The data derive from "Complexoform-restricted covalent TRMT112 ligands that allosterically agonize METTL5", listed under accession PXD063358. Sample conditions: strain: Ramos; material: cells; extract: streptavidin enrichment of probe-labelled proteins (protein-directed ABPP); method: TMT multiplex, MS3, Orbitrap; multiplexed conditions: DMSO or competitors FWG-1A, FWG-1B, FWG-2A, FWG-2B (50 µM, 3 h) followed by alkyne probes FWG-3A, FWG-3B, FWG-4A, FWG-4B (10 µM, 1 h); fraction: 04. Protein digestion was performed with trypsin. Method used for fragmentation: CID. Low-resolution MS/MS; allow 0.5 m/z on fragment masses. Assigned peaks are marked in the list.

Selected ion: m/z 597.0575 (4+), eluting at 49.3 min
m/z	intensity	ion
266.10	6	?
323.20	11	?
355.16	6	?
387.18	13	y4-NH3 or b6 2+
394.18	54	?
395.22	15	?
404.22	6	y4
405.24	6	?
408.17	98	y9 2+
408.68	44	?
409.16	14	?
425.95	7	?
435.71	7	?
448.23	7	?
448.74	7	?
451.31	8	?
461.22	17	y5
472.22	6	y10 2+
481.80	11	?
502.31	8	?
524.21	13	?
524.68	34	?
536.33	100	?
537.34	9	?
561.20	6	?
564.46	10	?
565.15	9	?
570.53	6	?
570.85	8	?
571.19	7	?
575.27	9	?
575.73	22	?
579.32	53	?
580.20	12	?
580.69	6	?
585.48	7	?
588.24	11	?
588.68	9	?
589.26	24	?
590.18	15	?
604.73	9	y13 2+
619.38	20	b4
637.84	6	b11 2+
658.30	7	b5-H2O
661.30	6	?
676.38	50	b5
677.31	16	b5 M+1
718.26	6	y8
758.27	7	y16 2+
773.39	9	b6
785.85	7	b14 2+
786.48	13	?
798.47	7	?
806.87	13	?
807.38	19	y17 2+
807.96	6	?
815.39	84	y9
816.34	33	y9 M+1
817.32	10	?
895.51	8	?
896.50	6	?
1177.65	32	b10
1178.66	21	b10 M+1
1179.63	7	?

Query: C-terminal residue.
R (arginine).

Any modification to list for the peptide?
The answer is yes: a TMTpro tag on the N-terminus.

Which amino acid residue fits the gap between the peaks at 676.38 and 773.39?
Peak-to-peak difference 97.01; matches proline (P), residue mass 97.05.

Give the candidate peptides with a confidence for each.
(tmtpro)-GEGAGPPPPLPPAQPGAEGGGDR, probability 0.99

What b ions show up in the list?
b4, b5, b6, b10, b11 and b14.

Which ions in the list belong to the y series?
y4, y5, y8, y9, y10, y13, y16 and y17.